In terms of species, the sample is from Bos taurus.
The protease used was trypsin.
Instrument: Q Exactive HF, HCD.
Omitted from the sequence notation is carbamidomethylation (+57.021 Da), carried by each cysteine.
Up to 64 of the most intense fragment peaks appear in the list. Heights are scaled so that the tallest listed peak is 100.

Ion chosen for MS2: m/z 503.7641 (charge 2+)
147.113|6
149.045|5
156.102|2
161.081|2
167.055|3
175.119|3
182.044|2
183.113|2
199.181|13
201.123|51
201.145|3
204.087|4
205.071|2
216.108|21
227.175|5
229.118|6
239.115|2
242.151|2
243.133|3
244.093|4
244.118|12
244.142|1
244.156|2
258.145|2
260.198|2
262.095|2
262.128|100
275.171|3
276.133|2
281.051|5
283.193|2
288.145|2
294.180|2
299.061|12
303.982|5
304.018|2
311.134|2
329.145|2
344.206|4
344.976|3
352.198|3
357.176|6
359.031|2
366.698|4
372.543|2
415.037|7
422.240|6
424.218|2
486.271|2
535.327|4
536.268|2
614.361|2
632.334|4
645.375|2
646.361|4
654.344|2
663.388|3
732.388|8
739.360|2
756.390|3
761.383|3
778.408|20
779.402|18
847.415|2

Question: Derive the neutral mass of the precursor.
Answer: 1005.514 Da; that is (m/z − 1.00728) times 2.

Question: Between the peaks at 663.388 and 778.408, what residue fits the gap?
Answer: The observed gap, 115.020, agrees with the residue mass of aspartate (D), 115.027.

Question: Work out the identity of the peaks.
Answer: {"y1+": 147.113, "y2+": 275.171, "y3+": 422.240, "y4+": 535.327, "y5+": 663.388, "y6+": 778.408, "b2+": 229.118, "y2-NH3+": 258.145, "y5-NH3+": 646.361, "y6-NH3+": 761.383, "a2+": 201.123, "internal IDQ": 357.176}

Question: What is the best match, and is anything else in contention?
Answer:
1. DIDQLFQK (confident)

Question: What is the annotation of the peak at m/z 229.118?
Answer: The ion observed at m/z 229.118 is b2+. It represents the first 2 residues (DI), charge 1+.

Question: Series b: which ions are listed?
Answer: b2.

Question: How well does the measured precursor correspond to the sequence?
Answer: Theory gives m/z 503.7638; the error is then +0.5 ppm.

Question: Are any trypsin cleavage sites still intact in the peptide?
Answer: There are none.